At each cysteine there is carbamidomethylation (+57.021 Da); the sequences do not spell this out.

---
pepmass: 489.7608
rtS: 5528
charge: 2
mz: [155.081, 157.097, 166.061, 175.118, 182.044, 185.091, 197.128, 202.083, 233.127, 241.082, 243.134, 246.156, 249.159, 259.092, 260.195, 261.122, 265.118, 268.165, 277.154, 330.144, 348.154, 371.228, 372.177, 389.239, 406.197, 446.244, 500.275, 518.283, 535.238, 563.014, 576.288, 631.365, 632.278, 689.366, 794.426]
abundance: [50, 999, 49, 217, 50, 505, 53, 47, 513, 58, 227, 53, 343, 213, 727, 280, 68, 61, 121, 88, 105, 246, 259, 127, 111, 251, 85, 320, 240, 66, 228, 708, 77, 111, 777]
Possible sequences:
#1 SPYLEELK	almost certain
Formula: C45H71N9O15
Calculated monoisotopic mass: 977.5070 Da
Precursor mass error: +0.1 ppm
Backbone bonds with an ion: 6 of 7
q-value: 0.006
Order taken from the database: L7-K8
Peak labels: a2 (157.097); b2 (185.091); int(PY-CO) (233.127); int(EE-H2O) (241.082); int(LE) (243.134); int(YL-CO) (249.159); int(EE) (259.092); y2 (260.195); int(PY) (261.122); int(YL) (277.154); b3-H2O (330.144); b3 (348.154); y3-H2O (371.228); int(LEE) (372.177); y3 (389.239); int(YLE) (406.197); y7 2+ (446.244); y4-H2O (500.275); y4 (518.283); int(YLEE) (535.238); y5 (631.365); y6 (794.426)

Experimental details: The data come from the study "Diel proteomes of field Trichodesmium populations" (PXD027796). The sample: organism: Trichodesmium; material: colonies of mixed morphology; setting: open ocean surface, subtropical Atlantic; extract: SDS protein extract, tryptic digest. The protein sample was treated with trypsin for digestion. Measurements were performed with Q Exactive HF as the instrument.